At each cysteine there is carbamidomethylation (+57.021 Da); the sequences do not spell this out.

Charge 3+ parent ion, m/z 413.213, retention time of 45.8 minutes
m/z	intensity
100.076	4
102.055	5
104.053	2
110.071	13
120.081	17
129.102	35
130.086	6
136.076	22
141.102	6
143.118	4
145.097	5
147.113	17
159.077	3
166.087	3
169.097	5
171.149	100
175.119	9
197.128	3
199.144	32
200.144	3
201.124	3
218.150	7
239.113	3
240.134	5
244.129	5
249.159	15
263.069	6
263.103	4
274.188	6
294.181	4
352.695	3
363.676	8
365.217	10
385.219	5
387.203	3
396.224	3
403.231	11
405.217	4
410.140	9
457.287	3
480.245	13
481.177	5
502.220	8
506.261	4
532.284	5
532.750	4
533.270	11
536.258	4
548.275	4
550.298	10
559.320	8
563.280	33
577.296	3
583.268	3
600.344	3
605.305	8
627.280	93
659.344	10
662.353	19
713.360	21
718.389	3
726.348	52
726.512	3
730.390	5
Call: EKFDLGYHTK
Match confidence: 99%
Elemental formula: C57H84N14O17; Calculated mass: 1236.6139 Da; Cleavages seen: 5 of 9; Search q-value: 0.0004; Measured neutral mass: 1236.617 Da; Order not fixed by the main ion series: E1-F3, G6-Y7, H8-T9
Fragment assignments:
mz,ion
129.102,y1-18
136.076,imm(Y)
147.113,y1
120.081,imm(F)
110.071,imm(H)
605.305,y5
130.086,y1-17
102.055,a1
240.134,b2-18
385.219,y3
405.217,b3
718.389,y6
387.203,b3-18
Likely interfering peptide: KFTEATGVEVR, 3+, precursor 412.89. Ions: y1 175.119, y2 274.188, y3 403.231, b4 506.261, y5 559.320, b5 577.296

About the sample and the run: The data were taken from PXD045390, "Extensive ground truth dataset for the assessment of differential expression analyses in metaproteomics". Cleaved with trypsin. The instrument in this experiment was Orbitrap Exploris 480; ions were fragmented by HCD.